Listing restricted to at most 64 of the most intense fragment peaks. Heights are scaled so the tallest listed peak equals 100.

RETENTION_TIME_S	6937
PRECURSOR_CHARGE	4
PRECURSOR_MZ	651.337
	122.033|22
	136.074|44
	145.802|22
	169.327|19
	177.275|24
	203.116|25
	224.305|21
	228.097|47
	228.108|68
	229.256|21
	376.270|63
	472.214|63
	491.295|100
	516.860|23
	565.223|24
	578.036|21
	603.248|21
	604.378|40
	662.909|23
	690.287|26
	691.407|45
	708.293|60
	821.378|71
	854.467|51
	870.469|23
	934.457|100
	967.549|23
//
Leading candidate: (+229.16)-DM(+15.99)ESLLPLM(+15.99)NMVIYSIDK(+229.16)
Chance of being right: 55%
Not ruled out: (+229.16)-DM(+15.99)ESLLPLMNM(+15.99)VIYSIDK(+229.16) 45%
Taxon: Mus musculus
Observed mass: 2601.319 Da
Assigned peaks for the leading candidate:
m/z 934.457: b6
m/z 491.295: y2
m/z 821.378: b5
m/z 472.214: int. PLM(+15.99)N
m/z 376.270: y1
m/z 708.293: b4
m/z 854.467: y5
m/z 691.407: y4
m/z 136.074: Y immonium
m/z 604.378: y3
m/z 690.287: b4-H2O
m/z 967.549: y6

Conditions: The sample is from Mus musculus. Experimental condition: run type: fraction series; material: striatum; mixed conditions: vehicle + L-dopa and sitagliptin + L-dopa; fraction: fraction 09. The protease used was trypsin. Fragment spectra were generated by HCD and measured on Orbitrap Exploris 240.